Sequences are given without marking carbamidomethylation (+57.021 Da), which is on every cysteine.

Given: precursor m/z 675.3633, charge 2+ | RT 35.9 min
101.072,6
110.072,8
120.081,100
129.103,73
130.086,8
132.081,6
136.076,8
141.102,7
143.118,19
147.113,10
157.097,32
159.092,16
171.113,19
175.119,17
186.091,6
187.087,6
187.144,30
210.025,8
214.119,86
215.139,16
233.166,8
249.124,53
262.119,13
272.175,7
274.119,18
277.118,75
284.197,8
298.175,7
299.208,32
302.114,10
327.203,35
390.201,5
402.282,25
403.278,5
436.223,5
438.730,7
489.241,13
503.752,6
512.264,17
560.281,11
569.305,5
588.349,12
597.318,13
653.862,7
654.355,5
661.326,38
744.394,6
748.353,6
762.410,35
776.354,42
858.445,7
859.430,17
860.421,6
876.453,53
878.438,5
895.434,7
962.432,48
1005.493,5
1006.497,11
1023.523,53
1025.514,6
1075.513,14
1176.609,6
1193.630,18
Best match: (carb)-IGLFNSSADRVK
Probability: 0.99
Modifications: carbamylation on the N-terminus; Molecular formula: C58H96N18O19; Calculated mass: 1348.7099 Da; Share of listed intensity explained: 56%; Bond coverage: 8 of 11
Interpreted peaks: 120.081: Imm-F; 129.103: a1; 130.086: y1-NH3; 143.118: internal-GL-CO; 147.113: y1; 157.097: b1; 171.113: internal-GL; 214.119: b2; 262.119: internal-FN; 299.208: a3; 327.203: b3; 402.282: y3; 438.730: y8++; 503.752: y9-NH3++; 512.264: y9++; 588.349: y5; 597.318: y11++; 744.394: y7-H2O; 762.410: y7; 858.445: y8-H2O; 859.430: y8-NH3; 876.453: y8; 1006.497: y9-NH3; 1023.523: y9; 1176.609: y11-NH3; 1193.630: y11

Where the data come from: The sample was obtained from Homo sapiens. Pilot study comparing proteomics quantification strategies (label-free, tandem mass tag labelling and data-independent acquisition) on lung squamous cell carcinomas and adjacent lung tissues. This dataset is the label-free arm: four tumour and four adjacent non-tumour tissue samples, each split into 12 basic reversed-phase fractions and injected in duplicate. Cleavage enzyme: trypsin. Fragmented using HCD.